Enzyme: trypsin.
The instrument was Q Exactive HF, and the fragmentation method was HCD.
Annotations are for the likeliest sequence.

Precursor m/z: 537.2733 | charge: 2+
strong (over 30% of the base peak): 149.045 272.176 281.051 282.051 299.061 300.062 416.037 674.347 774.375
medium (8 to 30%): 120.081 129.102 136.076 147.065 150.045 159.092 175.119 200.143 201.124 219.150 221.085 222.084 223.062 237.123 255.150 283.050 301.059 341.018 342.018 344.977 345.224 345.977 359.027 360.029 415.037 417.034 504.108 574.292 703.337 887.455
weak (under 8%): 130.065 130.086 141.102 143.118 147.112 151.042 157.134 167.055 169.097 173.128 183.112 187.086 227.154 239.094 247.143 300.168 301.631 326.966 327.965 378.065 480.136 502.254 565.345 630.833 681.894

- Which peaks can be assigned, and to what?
  175.119 y1 +R, 345.224 y3 +LG, 574.292 y6 +GGD, 703.337 y7 +E, 774.375 y8 +A, 887.455 y9 +I, 300.168 b2 +WI, 272.176 a2, 159.092 W immonium

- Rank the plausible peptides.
  WIAEGGDLGR
Certainty: 0.99

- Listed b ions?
  b2.